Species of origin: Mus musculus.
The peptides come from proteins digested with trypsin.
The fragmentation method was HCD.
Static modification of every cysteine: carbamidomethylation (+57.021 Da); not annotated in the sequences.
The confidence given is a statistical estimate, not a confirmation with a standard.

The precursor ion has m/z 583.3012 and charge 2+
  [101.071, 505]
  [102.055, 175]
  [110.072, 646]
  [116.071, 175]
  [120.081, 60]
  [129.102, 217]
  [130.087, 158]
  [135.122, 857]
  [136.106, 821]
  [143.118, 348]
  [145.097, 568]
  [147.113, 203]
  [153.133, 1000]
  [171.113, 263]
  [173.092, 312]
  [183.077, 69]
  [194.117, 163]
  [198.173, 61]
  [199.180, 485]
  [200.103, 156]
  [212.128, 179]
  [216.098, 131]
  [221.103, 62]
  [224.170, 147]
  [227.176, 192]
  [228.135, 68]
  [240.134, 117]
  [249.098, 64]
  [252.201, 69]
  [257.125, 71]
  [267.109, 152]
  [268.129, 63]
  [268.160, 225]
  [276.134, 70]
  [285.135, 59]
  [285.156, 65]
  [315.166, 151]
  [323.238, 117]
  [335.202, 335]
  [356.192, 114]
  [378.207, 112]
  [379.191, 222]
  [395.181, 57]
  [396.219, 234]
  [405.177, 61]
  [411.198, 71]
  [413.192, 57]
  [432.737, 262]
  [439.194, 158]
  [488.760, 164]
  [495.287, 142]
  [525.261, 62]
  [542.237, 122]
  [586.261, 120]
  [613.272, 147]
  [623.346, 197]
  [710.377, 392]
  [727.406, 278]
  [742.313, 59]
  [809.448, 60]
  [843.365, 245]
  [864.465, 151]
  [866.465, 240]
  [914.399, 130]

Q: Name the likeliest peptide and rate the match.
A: TAEHFQEAVK[Label:13C(6)] [confident]

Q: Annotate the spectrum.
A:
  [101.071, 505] Q immonium
  [102.055, 175] E immonium
  [110.072, 646] H immonium
  [116.071, 175] n/a
  [120.081, 60] F immonium
  [129.102, 217] n/a
  [130.087, 158] n/a
  [135.122, 857] y1-H2O
  [136.106, 821] y1-NH3
  [143.118, 348] n/a
  [145.097, 568] a2
  [147.113, 203] n/a
  [153.133, 1000] y1
  [171.113, 263] n/a
  [173.092, 312] b2
  [183.077, 69] n/a
  [194.117, 163] n/a
  [198.173, 61] n/a
  [199.180, 485] n/a
  [200.103, 156] n/a
  [212.128, 179] n/a
  [216.098, 131] n/a
  [221.103, 62] n/a
  [224.170, 147] n/a
  [227.176, 192] n/a
  [228.135, 68] n/a
  [240.134, 117] n/a
  [249.098, 64] n/a
  [252.201, 69] y2
  [257.125, 71] n/a
  [267.109, 152] n/a
  [268.129, 63] n/a
  [268.160, 225] n/a
  [276.134, 70] n/a
  [285.135, 59] n/a
  [285.156, 65] n/a
  [315.166, 151] n/a
  [323.238, 117] y3
  [335.202, 335] n/a
  [356.192, 114] n/a
  [378.207, 112] n/a
  [379.191, 222] n/a
  [395.181, 57] n/a
  [396.219, 234] n/a
  [405.177, 61] internal-FQE
  [411.198, 71] a4
  [413.192, 57] internal-HFQ
  [432.737, 262] y7 2+
  [439.194, 158] b4
  [488.760, 164] n/a
  [495.287, 142] n/a
  [525.261, 62] n/a
  [542.237, 122] internal-EHFQ
  [586.261, 120] b5
  [613.272, 147] n/a
  [623.346, 197] n/a
  [710.377, 392] y6-NH3
  [727.406, 278] y6
  [742.313, 59] n/a
  [809.448, 60] n/a
  [843.365, 245] b7
  [864.465, 151] y7
  [866.465, 240] n/a
  [914.399, 130] b8

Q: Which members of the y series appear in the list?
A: y1, y2, y3, y6 and y7.

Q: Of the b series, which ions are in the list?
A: b2, b4, b5, b7 and b8.